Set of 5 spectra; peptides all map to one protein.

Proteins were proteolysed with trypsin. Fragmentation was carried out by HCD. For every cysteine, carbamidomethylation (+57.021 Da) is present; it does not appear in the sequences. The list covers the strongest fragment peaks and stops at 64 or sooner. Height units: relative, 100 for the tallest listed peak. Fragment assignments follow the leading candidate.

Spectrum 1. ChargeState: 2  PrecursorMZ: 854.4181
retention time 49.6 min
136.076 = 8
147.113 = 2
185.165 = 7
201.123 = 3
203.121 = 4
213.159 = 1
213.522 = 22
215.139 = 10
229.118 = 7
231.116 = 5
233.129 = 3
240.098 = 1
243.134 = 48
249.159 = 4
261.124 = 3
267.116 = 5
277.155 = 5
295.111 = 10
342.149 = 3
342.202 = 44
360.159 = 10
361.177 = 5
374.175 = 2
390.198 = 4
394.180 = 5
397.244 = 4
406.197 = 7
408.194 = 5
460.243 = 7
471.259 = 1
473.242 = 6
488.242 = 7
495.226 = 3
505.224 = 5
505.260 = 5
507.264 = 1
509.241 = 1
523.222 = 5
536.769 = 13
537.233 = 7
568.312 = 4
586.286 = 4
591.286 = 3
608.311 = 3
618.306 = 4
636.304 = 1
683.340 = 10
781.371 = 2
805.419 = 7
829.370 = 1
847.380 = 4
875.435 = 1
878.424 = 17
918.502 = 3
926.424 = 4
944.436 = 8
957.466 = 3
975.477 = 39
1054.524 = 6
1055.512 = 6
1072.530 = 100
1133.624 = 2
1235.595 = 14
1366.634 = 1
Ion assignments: 147.113 [y1], 390.198 [y3], 505.224 [y4], 618.306 [y5], 781.371 [y6], 878.424 [y7], 975.477 [y8], 488.242 [y8++], 1072.530 [y9], 536.769 [y9++], 1235.595 [y10], 1366.634 [y11], 243.134 [b2], 342.202 [b3], 473.242 [b4], 636.304 [b5], 957.466 [y8-H2O], 1054.524 [y9-H2O], 1055.512 [y9-NH3], 215.139 [a2], 608.311 [a5], 201.123 [internal EV-CO], 203.121 [internal VM-CO], 229.118 [internal EV], 231.116 [internal VM], 233.129 [internal YP-CO], 249.159 [internal YL-CO], 261.124 [internal YP], 267.116 [internal MY-CO], 277.155 [internal YL], 295.111 [internal MY], 342.149 [internal EVM-H2O], 360.159 [internal EVM], 394.180 [internal VMY], 471.259 [internal PPYL], 523.222 [internal EVMY], 568.312 [internal PPPYL], 586.286 [internal PPYLD], 683.340 [internal PPPYLD], 136.076 [immonium Y]
Peptide call: IEVMYPPPYLDNEK
Confidence: high

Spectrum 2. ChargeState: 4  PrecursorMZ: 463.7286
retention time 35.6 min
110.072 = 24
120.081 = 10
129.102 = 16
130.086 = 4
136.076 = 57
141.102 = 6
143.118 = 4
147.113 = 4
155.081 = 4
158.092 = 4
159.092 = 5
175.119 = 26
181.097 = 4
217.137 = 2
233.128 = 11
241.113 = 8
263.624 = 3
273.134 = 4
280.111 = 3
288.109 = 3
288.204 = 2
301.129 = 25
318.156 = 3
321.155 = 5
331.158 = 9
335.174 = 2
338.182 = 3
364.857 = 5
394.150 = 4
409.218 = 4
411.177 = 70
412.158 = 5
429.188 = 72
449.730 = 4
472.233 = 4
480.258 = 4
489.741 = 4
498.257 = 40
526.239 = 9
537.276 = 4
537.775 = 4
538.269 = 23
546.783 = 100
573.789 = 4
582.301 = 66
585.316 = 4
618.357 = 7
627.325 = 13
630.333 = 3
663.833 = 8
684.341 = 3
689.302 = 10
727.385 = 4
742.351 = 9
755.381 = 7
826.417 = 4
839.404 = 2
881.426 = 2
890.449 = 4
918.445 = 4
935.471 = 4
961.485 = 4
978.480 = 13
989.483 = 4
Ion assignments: 175.119 [y1], 338.182 [y2], 409.218 [y3], 480.258 [y4], 627.325 [y5], 742.351 [y6], 449.730 [y7++], 498.257 [y8++], 546.783 [y9++], 364.857 [y9+++], 582.301 [y10++], 663.833 [y11++], 301.129 [b2], 429.188 [b3], 526.239 [b4], 263.624 [b4++], 689.302 [b5], 158.092 [y1-NH3], 321.155 [y2-NH3], 881.426 [y7-NH3], 978.480 [y8-NH3], 489.741 [y8-NH3++], 537.775 [y9-H2O++], 538.269 [y9-NH3++], 573.789 [y10-NH3++], 411.177 [b3-H2O], 412.158 [b3-NH3], 273.134 [a2], 684.341 [internal PPRDFA], 110.072 [immonium H], 120.081 [immonium F], 136.076 [immonium Y]
Peptide call: HYQPYAPPRDFAAYR
Confidence: high

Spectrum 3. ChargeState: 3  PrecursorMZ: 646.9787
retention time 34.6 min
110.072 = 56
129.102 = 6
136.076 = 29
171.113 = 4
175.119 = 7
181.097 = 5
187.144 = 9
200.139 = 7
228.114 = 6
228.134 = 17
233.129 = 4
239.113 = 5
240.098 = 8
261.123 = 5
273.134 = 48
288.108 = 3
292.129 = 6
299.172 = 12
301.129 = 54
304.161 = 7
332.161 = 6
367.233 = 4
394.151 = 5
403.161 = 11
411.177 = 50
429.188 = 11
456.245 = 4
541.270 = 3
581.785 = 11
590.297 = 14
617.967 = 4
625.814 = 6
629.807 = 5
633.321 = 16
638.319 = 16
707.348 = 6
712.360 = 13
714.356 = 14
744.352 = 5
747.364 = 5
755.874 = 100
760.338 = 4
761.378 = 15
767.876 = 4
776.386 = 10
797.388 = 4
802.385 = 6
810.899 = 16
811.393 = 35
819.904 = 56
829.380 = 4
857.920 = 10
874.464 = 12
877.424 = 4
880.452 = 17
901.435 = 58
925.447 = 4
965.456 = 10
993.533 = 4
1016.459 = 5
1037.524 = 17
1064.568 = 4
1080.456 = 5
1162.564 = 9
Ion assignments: 714.356 [y6], 829.380 [y7], 590.297 [y10++], 625.814 [y11++], 707.348 [y12++], 755.874 [y13++], 819.904 [y14++], 901.435 [y15++], 301.129 [b2], 429.188 [b3], 760.338 [b6], 1162.564 [y10-NH3], 581.785 [y10-NH3++], 747.364 [y13-NH3++], 810.899 [y14-H2O++], 811.393 [y14-NH3++], 411.177 [b3-H2O], 273.134 [a2], 233.129 [internal PY-CO], 261.123 [internal PY], 292.129 [internal YQ], 332.161 [internal PYA], 110.072 [immonium H], 136.076 [immonium Y]
Peptide call: HYQPYAPPRDFAAYRS
Confidence: high
Likely interfering peptide: QQYLQSIEER, 2+, precursor 647.33. Ions: 175.119 [y1], 304.161 [y2], 633.321 [y5], 761.378 [y6], 874.464 [y7], 1037.524 [y8]

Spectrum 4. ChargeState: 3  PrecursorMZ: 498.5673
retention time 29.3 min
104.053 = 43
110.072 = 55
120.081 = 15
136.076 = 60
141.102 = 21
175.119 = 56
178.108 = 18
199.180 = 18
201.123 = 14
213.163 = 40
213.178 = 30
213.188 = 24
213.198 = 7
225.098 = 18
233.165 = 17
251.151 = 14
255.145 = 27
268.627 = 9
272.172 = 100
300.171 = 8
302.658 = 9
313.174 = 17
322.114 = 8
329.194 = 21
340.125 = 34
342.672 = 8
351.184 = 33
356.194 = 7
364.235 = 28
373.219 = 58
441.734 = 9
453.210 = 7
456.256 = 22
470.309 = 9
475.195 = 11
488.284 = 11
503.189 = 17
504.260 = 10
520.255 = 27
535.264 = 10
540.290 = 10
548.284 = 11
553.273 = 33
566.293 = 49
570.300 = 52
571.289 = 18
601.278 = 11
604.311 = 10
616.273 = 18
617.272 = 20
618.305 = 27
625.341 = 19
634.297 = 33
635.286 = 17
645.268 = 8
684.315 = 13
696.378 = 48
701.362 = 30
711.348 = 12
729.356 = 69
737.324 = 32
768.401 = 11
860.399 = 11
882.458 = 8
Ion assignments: 175.119 [y1], 272.172 [y2], 373.219 [y3], 520.255 [y4], 634.297 [y5], 364.235 [b3], 566.293 [b5], 729.356 [b6], 860.399 [b7], 255.145 [y2-NH3], 356.194 [y3-NH3], 178.108 [y3-H2O++], 456.256 [y4-CH4SO], 570.300 [y5-CH4SO], 617.272 [y5-NH3], 548.284 [b5-H2O], 711.348 [b6-H2O], 199.180 [a2], 701.362 [a6], 225.098 [internal HS], 251.151 [internal LH], 322.114 [internal HSD-H2O], 340.125 [internal HSD], 453.210 [internal LHSD], 503.189 [internal HSDY], 104.053 [immonium M], 110.072 [immonium H], 136.076 [immonium Y]
Peptide call: LLHSDYMNM(ox)TPR
Confidence: fairly high
Other contenders: LLHSDYM(ox)NMTPR - very low
Positional isomers that this scan does not fully resolve.

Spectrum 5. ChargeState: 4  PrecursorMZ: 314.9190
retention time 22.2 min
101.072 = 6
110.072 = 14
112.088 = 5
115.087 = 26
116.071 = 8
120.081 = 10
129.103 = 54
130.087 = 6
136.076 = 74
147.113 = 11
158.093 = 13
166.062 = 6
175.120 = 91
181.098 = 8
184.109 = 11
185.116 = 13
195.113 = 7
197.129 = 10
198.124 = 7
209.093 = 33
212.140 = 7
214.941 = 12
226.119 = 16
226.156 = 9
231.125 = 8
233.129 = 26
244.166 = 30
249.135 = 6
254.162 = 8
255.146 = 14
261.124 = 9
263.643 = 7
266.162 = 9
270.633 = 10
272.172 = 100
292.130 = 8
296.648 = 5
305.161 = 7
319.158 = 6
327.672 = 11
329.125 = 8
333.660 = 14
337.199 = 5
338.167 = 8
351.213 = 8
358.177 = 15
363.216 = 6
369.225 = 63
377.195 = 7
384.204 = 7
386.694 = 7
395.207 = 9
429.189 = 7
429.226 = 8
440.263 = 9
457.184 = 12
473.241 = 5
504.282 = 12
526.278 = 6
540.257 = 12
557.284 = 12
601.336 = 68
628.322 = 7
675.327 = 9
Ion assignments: 175.120 [y1], 272.172 [y2], 369.225 [y3], 185.116 [y3++], 440.263 [y4], 266.162 [b2], 429.226 [b3], 557.284 [b4], 327.672 [b5++], 158.093 [y1-NH3], 254.162 [y2-H2O], 255.146 [y2-NH3], 351.213 [y3-H2O], 249.135 [b2-NH3], 540.257 [b4-NH3], 270.633 [b4-NH3++], 319.158 [b5-NH3++], 195.113 [internal PP], 198.124 [internal QP-CO], 226.119 [internal QP], 233.129 [internal PY-CO], 261.124 [internal PY], 292.130 [internal YQ], 429.189 [internal HYQ], 101.072 [immonium Q], 110.072 [immonium H], 112.088 [immonium R-NH3], 136.076 [immonium Y]
Peptide call: KHYQPYAPPR
Confidence: high

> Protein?
T-cell-specific surface glycoprotein CD28 (CD28, P10747, Homo sapiens).

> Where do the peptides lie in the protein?
IEVMYPPPYLDNEK (114-127), LLHSDYMNMTPR (186-197), KHYQPYAPPR (204-213), HYQPYAPPRDFAAYR (205-219), HYQPYAPPRDFAAYRS (205-220).

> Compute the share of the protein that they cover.
The sequence coverage is 43 of 220 residues, equal to 20%.